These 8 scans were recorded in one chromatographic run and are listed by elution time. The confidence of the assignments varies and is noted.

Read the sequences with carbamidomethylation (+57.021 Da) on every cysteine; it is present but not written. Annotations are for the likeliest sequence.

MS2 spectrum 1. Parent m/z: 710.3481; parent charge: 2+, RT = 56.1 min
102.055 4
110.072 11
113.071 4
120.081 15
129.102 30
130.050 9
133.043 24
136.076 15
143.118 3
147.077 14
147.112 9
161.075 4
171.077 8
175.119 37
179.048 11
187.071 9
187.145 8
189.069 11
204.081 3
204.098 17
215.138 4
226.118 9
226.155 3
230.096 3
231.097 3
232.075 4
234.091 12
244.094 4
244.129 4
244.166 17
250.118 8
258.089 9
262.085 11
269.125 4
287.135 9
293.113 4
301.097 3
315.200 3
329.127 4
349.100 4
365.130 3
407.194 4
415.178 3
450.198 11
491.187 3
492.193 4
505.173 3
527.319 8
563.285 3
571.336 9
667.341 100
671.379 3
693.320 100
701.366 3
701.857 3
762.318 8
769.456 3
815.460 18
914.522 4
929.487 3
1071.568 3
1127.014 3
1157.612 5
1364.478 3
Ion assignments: no assignments
Matches: unknown
Precursor neutral mass: 1418.682 Da

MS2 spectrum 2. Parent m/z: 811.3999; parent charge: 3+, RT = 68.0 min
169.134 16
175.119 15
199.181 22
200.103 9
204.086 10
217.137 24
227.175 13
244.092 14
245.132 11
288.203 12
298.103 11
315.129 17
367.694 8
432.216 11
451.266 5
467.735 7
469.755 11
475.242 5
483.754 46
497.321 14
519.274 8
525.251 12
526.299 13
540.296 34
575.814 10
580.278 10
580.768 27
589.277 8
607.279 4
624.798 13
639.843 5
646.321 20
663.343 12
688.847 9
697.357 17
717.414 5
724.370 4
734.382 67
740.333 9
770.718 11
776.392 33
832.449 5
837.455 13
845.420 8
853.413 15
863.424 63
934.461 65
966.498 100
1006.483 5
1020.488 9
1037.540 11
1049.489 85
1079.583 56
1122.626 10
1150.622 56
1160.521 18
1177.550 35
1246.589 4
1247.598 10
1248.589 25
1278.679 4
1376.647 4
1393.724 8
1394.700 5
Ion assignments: no assignments
Matches: unidentified
Precursor neutral mass: 2431.178 Da

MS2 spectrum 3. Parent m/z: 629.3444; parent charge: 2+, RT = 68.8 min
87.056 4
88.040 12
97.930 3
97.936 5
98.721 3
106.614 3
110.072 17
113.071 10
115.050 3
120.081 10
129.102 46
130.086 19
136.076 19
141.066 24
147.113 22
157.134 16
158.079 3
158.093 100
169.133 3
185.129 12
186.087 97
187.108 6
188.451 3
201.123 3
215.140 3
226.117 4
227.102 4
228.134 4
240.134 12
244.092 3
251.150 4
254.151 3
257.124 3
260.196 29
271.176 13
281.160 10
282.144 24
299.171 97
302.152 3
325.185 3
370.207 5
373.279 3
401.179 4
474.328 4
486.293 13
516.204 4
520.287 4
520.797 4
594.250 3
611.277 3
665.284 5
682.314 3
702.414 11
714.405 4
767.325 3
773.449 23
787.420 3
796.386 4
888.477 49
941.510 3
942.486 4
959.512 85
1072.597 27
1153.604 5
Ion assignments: no assignments
Matches: unassigned
Precursor neutral mass: 1256.674 Da

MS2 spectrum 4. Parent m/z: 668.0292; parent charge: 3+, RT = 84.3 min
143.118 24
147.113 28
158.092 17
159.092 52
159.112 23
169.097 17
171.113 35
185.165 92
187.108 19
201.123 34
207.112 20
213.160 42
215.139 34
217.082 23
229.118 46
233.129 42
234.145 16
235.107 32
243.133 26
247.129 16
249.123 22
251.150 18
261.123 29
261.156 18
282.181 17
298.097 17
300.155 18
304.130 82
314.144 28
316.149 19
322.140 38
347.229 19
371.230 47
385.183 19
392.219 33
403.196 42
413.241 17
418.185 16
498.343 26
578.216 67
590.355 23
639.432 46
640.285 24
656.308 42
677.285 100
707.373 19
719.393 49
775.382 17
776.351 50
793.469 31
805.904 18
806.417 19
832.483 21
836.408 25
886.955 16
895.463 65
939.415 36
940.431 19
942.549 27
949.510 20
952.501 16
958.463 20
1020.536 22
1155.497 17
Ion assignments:
| m/z | ion |
|---|---|
| 147.113 | y1 |
| 185.165 | a2 |
| 213.160 | b2 |
| 215.139 | y4-NH3^2 |
| 234.145 | y2 |
| 282.181 | b3-H2O |
| 347.229 | y3 |
| 590.355 | y6 |
| 719.393 | y7 |
| 832.483 | y8 |
| 886.955 | y16-NH3^2 |
| 895.463 | y16^2 |
Matches:
- VLSEQEEKNLIESGVLSK (0.90)
PTMs: none | Theoretical neutral mass: 2001.0630 Da | Precursor mass error: +1.4 ppm | Backbone bonds with an ion: 7 of 17 | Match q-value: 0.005 | Precursor neutral mass: 2001.066 Da | Residues the ladder does not order: V1-L2, S3-L10, S13-V15

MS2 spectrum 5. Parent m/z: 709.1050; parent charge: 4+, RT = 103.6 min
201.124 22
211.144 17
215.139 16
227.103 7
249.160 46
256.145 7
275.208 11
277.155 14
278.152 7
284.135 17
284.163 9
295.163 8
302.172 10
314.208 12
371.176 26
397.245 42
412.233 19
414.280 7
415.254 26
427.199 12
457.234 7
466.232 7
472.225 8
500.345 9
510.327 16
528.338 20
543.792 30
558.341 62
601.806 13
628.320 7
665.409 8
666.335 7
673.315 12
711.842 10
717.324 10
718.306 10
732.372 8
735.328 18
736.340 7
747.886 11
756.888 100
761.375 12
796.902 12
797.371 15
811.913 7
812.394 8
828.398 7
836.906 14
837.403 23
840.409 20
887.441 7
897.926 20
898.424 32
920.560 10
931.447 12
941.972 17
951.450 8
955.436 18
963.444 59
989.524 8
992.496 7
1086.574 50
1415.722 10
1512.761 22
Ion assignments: no assignments
Matches: unassigned
Precursor neutral mass: 2832.391 Da

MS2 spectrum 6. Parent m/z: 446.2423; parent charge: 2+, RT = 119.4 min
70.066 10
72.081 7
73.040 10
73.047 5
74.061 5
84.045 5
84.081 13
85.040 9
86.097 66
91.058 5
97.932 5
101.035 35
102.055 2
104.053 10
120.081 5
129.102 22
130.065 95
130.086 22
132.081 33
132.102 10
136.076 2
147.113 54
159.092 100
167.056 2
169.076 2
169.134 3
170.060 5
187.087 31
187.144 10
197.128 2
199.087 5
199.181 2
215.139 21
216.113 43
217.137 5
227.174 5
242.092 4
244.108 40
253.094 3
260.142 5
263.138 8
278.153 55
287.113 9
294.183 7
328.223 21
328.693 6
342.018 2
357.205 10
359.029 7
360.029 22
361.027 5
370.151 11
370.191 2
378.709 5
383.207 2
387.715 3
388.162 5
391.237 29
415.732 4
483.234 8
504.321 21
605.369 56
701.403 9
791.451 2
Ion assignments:
| m/z | ion |
|---|---|
| 84.081 | immonium K-NH3 |
| 86.097 | immonium L/I |
| 104.053 | immonium M |
| 129.102 | y1-H2O |
| 130.086 | y1-NH3 |
| 147.113 | y1 |
| 260.142 | y2-H2O |
| 278.153 | y2 |
| 370.151 | b3-H2O |
| 388.162 | b3 |
| 391.237 | y3 |
| 483.234 | b4-H2O |
| 504.321 | y4 |
Matches:
- CINILMK (0.65)
Precursor neutral mass: 890.470 Da

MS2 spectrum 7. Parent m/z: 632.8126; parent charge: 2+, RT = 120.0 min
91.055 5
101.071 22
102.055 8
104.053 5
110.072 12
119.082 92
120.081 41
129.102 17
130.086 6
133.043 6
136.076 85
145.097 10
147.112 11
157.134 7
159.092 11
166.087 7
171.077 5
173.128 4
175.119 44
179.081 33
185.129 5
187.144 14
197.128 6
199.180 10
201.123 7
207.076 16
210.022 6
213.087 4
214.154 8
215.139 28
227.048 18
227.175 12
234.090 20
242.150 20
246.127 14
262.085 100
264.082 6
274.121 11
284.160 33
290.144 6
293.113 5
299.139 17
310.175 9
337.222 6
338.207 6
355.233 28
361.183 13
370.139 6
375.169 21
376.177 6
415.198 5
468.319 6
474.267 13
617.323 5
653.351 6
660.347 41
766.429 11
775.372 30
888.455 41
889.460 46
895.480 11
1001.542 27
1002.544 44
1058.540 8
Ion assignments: no assignments
Matches: unidentified
Precursor neutral mass: 1263.611 Da

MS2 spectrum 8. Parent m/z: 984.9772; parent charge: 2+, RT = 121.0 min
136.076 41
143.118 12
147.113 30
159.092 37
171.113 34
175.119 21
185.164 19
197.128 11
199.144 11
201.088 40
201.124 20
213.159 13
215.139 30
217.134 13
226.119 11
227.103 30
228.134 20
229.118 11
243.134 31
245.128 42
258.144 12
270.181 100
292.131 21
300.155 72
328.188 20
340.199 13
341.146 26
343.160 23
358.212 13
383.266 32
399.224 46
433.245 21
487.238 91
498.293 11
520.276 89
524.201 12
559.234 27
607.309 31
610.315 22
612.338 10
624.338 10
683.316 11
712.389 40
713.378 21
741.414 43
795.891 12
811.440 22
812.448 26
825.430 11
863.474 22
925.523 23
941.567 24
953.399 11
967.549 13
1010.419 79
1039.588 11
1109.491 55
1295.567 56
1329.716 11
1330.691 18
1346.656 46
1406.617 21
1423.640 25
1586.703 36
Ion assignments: no assignments
Matches: no confident match
Precursor neutral mass: 1967.940 Da

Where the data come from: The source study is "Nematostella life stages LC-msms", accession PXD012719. The sample was prepared from Nematostella vectensis. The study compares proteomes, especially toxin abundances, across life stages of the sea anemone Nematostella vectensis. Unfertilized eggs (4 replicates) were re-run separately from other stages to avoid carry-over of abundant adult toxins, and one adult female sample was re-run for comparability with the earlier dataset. Protein cleavage by trypsin. Spectra from Q Exactive, fragmentation method HCD.